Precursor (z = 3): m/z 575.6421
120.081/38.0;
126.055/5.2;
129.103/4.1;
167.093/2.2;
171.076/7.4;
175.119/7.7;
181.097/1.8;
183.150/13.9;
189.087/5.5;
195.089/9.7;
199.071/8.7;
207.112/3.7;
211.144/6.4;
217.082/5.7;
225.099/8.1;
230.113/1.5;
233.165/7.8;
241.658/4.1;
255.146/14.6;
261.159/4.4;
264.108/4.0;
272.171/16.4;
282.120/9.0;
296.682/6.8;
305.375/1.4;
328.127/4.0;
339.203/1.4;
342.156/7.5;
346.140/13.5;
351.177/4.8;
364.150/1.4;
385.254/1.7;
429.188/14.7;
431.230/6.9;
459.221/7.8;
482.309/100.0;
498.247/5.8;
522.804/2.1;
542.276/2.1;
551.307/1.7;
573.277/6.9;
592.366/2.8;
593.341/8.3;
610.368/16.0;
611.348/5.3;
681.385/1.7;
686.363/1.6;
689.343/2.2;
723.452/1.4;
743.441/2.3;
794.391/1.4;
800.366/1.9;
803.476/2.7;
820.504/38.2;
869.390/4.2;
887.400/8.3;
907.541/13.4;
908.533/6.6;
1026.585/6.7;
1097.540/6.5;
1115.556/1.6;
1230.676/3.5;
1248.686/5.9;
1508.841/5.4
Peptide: ESFLFGHSPIQPLPR
Confidence in the match: confident
PTMs: none
Share of listed intensity explained: 83%
Cleavages seen: 13 of 14
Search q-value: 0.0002
Peaks accounted for: 120.081 [immonium F], 167.093 [int GH-CO], 175.119 [y1], 183.150 [int PI-CO], 189.087 [a2], 195.089 [int GH], 199.071 [b2-H2O], 211.144 [int PI], 217.082 [b2], 225.099 [int HS], 233.165 [int FL-CO], 241.658 [y4²⁺], 255.146 [y2-NH3], 261.159 [int FL], 264.108 [int GHS-H2O], 272.171 [y2], 282.120 [int GHS], 339.203 [int PIQ], 342.156 [int FGH], 346.140 [b3-H2O], 364.150 [b3], 385.254 [y3], 429.188 [int FGHS], 459.221 [b4-H2O], 482.309 [y4], 522.804 [y9²⁺], 551.307 [y10²⁺], 593.341 [y5-NH3], 610.368 [y5], 681.385 [y12²⁺], 723.452 [y6], 800.366 [b7-H2O], 803.476 [y7-NH3], 820.504 [y7], 887.400 [b8-H2O], 907.541 [y8], 1026.585 [y9-H2O], 1097.540 [b10-H2O], 1115.556 [b10], 1230.676 [y11-H2O], 1248.686 [y11], 1508.841 [y13]

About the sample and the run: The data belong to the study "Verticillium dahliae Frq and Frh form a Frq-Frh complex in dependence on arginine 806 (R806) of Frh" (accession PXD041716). This sample is of Verticillium dahliae JR2 origin. Experimental condition: strain: JR2; material: mycelium; medium: simulated xylem medium; time: 2 days; extract: GFP pull-down eluate. Protease used: trypsin. Note that the instrument was Q Exactive HF. The software merged each recognised isotope cluster into one peak at charge 1.